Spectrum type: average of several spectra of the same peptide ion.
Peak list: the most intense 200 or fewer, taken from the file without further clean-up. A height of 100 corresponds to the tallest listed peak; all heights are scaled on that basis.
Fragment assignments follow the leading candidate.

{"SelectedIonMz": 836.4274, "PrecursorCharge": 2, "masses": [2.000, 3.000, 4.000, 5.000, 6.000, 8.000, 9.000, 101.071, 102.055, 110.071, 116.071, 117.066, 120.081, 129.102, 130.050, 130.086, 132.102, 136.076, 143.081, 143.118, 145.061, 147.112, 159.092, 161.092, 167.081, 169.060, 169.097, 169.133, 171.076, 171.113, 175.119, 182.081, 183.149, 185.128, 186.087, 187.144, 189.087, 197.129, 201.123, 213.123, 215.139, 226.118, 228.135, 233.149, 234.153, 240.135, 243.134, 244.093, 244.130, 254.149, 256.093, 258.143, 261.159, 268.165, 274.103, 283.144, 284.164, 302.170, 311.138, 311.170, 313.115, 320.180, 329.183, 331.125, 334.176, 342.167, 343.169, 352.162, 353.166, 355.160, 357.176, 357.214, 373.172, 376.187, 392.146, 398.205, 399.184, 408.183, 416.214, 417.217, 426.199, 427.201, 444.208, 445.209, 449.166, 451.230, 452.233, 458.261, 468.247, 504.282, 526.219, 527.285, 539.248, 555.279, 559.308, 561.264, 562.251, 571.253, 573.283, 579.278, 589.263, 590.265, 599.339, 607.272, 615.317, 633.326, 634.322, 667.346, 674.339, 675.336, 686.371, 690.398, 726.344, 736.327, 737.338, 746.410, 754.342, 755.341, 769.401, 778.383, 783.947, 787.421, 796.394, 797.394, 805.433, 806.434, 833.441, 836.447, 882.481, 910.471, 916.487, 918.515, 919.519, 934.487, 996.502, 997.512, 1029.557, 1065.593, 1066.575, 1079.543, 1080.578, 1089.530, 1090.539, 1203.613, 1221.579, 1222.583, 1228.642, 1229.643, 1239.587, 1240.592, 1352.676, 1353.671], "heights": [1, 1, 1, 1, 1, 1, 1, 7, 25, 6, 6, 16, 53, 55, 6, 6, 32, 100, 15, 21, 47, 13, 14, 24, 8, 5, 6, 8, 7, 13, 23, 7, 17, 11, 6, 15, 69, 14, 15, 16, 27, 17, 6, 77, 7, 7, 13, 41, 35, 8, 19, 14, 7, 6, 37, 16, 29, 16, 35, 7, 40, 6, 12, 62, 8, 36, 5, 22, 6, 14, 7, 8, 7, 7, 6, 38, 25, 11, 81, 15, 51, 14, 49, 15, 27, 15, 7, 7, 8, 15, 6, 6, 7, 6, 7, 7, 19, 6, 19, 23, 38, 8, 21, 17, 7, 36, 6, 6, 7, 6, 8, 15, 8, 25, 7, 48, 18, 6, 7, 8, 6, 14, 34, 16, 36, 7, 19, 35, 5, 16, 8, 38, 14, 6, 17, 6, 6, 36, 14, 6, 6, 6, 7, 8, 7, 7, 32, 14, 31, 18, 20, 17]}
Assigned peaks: 132.102 = y1 +L, 233.149 = y2 +T, 320.180 = y3 +S, 690.398 = y6 +KEL, 805.433 = y7 +D, 918.515 = y8 +I, 1065.593 = y9 +F, 1228.642 = y10 +Y, 145.061 = b2 +SG, 274.103 = b3 +E, 331.125 = b4 +G, 444.208 = b5 +L, 607.272 = b6 +Y, 754.342 = b7 +F, 1239.587 = b11, 1352.676 = b12 +L, 215.139 = y2-H2O, 302.170 = y3-H2O, 787.421 = y7-H2O, 256.093 = b3-H2O, 313.115 = b4-H2O, 426.199 = b5-H2O, 589.263 = b6-H2O, 736.327 = b7-H2O, 1221.579 = b11-H2O, 117.066 = a2, 416.214 = a5, 579.278 = a6, 726.344 = a7, 143.118 = GL-CO internal, 161.092 = ST-CO internal, 171.076 = ST-H2O internal, 171.113 = GL internal, 189.087 = ST internal, 201.123 = LS internal, 240.135 = KE-H2O internal, 243.134 = EL internal, 244.093 = GEG internal, 244.130 = DK internal, 258.143 = KE internal, 261.159 = FI internal, 283.144 = YF-CO internal, 311.138 = YF internal, 334.176 = GLY internal, 355.160 = DKE-H2O internal, 357.176 = GEGL internal, 357.214 = IDK internal, 373.172 = DKE internal, 376.187 = FID internal, 458.261 = KELS internal, 504.282 = FIDK internal, 539.248 = YFID internal, 102.055 = imm(E), 120.081 = imm(F), 136.076 = imm(Y), 234.153 = y2 M+1, 417.217 = a5 M+1, 427.201 = b5-H2O M+1, 445.209 = b5 M+1, 590.265 = b6-H2O M+1, 737.338 = b7-H2O M+1, 755.341 = b7 M+1, 806.434 = y7 M+1, 919.519 = y8 M+1, 1222.583 = b11-H2O M+1, 1229.643 = y10 M+1, 1240.592 = b11 M+1, 1353.671 = b12 M+1
Top hit: SGEGLYFIDKELSTL
Chance of being right: 99%
Calculated mass: 1670.8403 Da
Protein: Bacterial non-heme ferritin (ftnA, P0A998)
Residues whose order the peaks leave open: S1-G2, K10-E11

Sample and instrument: Organism(s): Escherichia coli. MS2 fragmentation method: HCD.